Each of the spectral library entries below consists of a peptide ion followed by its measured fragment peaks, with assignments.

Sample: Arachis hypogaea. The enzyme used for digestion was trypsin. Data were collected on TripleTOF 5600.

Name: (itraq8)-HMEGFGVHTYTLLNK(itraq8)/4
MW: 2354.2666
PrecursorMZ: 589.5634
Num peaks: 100
104.054 9 imm(M)
110.072 100 imm(H)
136.076 19 imm(Y)
141.095 12
143.103 15
145.098 12
145.110 19
147.112 13
153.107 19
161.110 14
163.097 9
163.111 10
175.120 11
201.184 33
203.183 11
205.190 12
219.194 26
221.638 25 b1^2
239.113 12
259.091 9
305.212 21 intact tag
330.144 8
348.156 7
404.270 10
414.258 7
414.284 8 a1
418.294 15
419.251 9
434.256 7
441.270 8
442.256 10
442.276 32 b1
450.313 7
451.303 9
451.319 36 y1
451.337 9
461.311 7
467.212 7
482.249 13 b6^2
485.212 8
515.313 5
516.254 8
516.322 6
518.278 7
522.361 5
523.334 7
533.348 5
534.339 6
538.344 5
547.358 5 y2-H2O
548.339 7 y2-NH3
552.233 5
552.319 6
555.328 5
557.288 11
565.356 16 y2
565.382 7
566.330 8
573.310 8 b2
578.379 5
580.283 6
599.289 5
651.386 5
662.365 10
673.407 5
678.426 8
678.453 12 y3
686.336 12
696.411 5
702.351 8 b3
710.327 6
714.343 6
726.378 5
756.390 16
758.334 5
759.342 14
759.383 8 b4
773.864 8 b11-H2O^2
774.379 8 b11-H2O^2 isotope
790.408 9
790.448 5 y11-NH3^2
845.354 5
871.430 11
875.550 5 y5-NH3
876.508 5
878.441 5
878.448 11
963.437 7
963.456 12
963.469 17 b6
963.509 7
968.469 16
1034.554 12 a7
1062.539 9 b7
1105.474 5
1199.585 10 b8
1281.624 15
1282.643 9 b9-H2O
1299.646 11
1528.731 6
Confidence in the match: 0.99

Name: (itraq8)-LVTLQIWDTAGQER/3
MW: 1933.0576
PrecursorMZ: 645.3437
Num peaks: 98
132.079 34
141.101 21
143.105 34
145.094 23
145.105 31
159.093 78 imm(W)
160.093 21 imm(W) isotope
163.103 37
175.121 28 y1
201.176 69
215.133 29
219.190 34
253.082 38
255.086 72
259.093 56
270.109 22
302.114 19
304.163 22 y2
304.220 19
305.195 40
305.219 28 intact tag
310.142 15
312.106 13
314.159 14
315.131 18 GQE internal
357.206 13
362.235 23
390.296 14 a1
403.152 13
404.280 13
418.271 19
418.294 100 b1
419.280 19
420.178 18
420.243 22
421.239 15
433.177 16
440.273 20
442.275 18 VTLQ internal
451.317 47
455.193 34
472.221 19 y4-NH3
489.241 50 y4
491.289 13
517.351 50
517.374 44 b2
531.297 16
542.250 15 y5-H2O
548.307 16
552.365 16
557.282 13
560.263 40 y5
564.390 14
566.334 21
574.394 20
580.245 18
585.341 17
600.395 69 b3-H2O
600.423 19
618.390 31
618.420 46 b3
632.375 13
638.375 13
641.271 16
661.304 28
661.332 73 y6
703.411 16
713.497 13 b4-H2O
725.369 16
731.494 58 b4
748.513 22
759.363 18 y7-NH3
776.322 19
776.360 41 y7
776.383 28
784.375 13
795.456 15
831.559 13 a5
859.532 56 b5
859.584 35
864.430 12
875.451 16
919.509 13
944.457 11 y8-H2O
945.437 15 y8-NH3
962.410 28
962.448 60 y8
963.396 15
972.667 12 b6
1075.483 10
1075.538 34 y9
1076.526 10 y9 isotope
1186.546 9 y10-NH3
1203.596 16 y10
1204.568 9
1209.524 10
1312.660 6
1317.636 6
Confidence in the match: 0.99

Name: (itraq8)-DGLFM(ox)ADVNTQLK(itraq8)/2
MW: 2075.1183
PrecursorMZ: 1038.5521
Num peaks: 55
138.058 4
143.106 4
145.108 5
168.071 4
201.183 15
204.089 11
205.189 5
219.195 9
305.211 8 intact tag
323.217 4
361.185 3
419.252 3
420.236 16 b1
420.255 3
451.304 11
451.325 16 y1
477.247 6 b2
562.349 5 a3
590.339 8 b3
620.265 4
643.431 3
680.426 3
689.354 3
691.320 4
709.400 4
710.417 4
713.361 3
737.416 7 b4
820.435 3 y12-NH3^2
854.509 3
864.383 3
884.419 5 b5
891.472 3 b6-CH4SO
892.440 3
908.524 8
979.529 6
1006.557 14 parent-CH4SO^2
1006.580 12 y6
1010.538 6
1029.603 5
1032.524 6
1070.516 7 b7
1169.577 4 b8
1172.601 3
1178.628 3
1218.601 4
1226.626 4
1295.662 3
1345.680 3
1352.674 3
1423.774 3
1433.706 3
2012.075 18
2030.982 5
2076.088 100 parent
Confidence in the match: 0.99

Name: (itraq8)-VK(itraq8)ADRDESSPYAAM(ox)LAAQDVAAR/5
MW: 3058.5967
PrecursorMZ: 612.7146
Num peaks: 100
110.070 45
136.074 30 imm(Y)
141.096 30
143.106 48
158.092 32 y1-NH3
159.102 24 y3^2
162.094 25
163.113 27
175.117 57 y1
201.182 100
203.122 46
219.194 70
226.121 25
229.133 35 y2-NH3
259.095 37
300.173 25 y3-NH3
304.169 15
305.211 30 intact tag
315.138 17
317.193 40 y3
323.221 16
330.170 21 y6^2
332.163 15 AM(ox)L internal
339.195 18
357.176 14 y7-NH3^2
360.211 15
362.233 23
376.261 14
397.184 19
399.241 15 y4-NH3
404.275 14 b1
406.255 14
416.258 67 y4
416.280 15
418.291 23
420.237 23
440.209 13
442.263 24
451.313 60
457.222 15
474.260 16
508.335 16
518.305 15
522.337 15
526.960 18
531.279 33 y5
531.313 27
532.959 36 b9^3
537.338 16
541.263 14
555.310 19
559.307 20
565.304 21 b10^3
581.357 23 b5-NH3^2
591.297 14
619.653 22 b11^3
619.998 25 b11^3 isotope
620.348 17
634.343 18
639.356 18
641.334 15 y6-H2O
642.313 20 y6-NH3
643.367 17 b12^3
647.385 20 b6^2
659.325 33
659.362 38 y6
667.355 19
680.348 13
680.445 17
681.352 15
689.442 14
695.396 19
713.362 20 y7-NH3
720.409 28
729.285 14
730.382 93 y7
731.448 19
735.371 16
736.405 14
781.433 18
798.932 27 b9^2
799.445 15 b9^2 isotope
801.414 72 y8
802.443 20
914.492 13 y9
914.984 20
915.469 17
964.528 15 b12^2
979.565 25
1000.013 15 b13^2
1022.621 15 b4
1136.618 15
1375.711 17
1551.824 15
1565.881 22
1567.879 27
1578.844 49 b9-H2O
1827.968 35
1857.009 38 b11
1927.995 52 b12
Confidence in the match: 0.99